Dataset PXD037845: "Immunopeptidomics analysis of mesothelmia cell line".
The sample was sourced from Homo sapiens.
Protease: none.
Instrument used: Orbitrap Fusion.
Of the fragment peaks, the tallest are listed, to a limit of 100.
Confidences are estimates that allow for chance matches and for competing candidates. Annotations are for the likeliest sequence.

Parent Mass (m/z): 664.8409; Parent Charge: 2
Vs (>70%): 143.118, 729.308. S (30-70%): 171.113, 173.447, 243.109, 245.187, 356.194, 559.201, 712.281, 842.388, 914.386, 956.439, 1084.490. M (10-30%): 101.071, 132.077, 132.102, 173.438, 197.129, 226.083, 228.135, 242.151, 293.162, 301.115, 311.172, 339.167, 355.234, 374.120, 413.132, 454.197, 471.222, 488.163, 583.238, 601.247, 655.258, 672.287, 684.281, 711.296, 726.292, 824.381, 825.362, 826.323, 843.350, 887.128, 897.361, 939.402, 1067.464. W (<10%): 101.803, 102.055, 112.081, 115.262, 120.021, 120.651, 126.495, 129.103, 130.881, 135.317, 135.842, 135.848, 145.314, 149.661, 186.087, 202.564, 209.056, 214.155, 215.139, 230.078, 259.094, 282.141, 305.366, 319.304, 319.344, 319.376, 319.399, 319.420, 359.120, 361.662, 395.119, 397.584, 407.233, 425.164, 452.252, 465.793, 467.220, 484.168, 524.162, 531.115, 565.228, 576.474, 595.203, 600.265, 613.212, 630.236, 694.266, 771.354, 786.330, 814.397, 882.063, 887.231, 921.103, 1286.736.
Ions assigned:
132.102: y1
245.187: y2
171.113: b2
242.151: b3
356.194: b4
471.222: b5
600.265: b6
729.308: b7
842.388: b8
956.439: b9
1084.490: b10
355.234: y3-H2O
339.167: b4-NH3
454.197: b5-NH3
583.238: b6-NH3
711.296: b7-H2O
712.281: b7-NH3
824.381: b8-H2O
825.362: b8-NH3
939.402: b9-NH3
1067.464: b10-NH3
143.118: a2
214.155: a3
814.397: a8
186.087: int AN
228.135: int LN
230.078: int ND
243.109: int NQ
259.094: int EE
301.115: int AND
359.120: int NDE
374.120: int DEE
488.163: int NDEE
101.071: Imm-Q
102.055: Imm-E
Call: AVANDEELNQLL
P(correct): 0.99
Calculated monoisotopic mass: 1327.6620 Da; Error: +4.0 ppm; Intensity explained: 60%; Bonds covered: 10 of 11; Measured neutral mass: 1327.667 Da; Order not fixed by the main ion series: A1-V2